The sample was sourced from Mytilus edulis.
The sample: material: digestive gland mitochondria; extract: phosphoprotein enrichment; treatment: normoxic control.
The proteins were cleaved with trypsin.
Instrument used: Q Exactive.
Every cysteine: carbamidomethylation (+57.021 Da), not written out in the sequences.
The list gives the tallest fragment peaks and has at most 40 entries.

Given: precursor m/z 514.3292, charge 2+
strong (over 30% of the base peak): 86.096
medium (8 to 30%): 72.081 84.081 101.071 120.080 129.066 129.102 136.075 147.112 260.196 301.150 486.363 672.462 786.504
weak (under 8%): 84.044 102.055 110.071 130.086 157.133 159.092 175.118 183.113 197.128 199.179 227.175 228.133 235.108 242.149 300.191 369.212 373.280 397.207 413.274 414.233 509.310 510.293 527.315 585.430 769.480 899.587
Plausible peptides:
  GALNSVLLLK, probability 0.99
Intensity explained: 81%; Cleavages seen: 8 of 9; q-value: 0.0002; From protein: L-serine ammonia-lyase (MEDL_10486, A0A8S3QQ52); Taxon: Mytilus edulis; Neutral mass: 1026.644 Da; Residues whose order the peaks leave open: G1-A2
Peak annotations: imm. V (72.081), imm. K-NH3 (84.081), imm. L/I (86.096), a2 (101.071), b2 (129.066), y1-H2O (129.102), y1-NH3 (130.086), y1 (147.112), int LL-CO (199.179), int LL (227.175), int LN (228.133), b3 (242.149), y2 (260.196), int SVL (300.191), int NSV (301.150), y3 (373.280), int SVLL (413.274), int LNSV (414.233), y4 (486.363), y5 (585.430), y6 (672.462), y7-NH3 (769.480), y7 (786.504), y8 (899.587)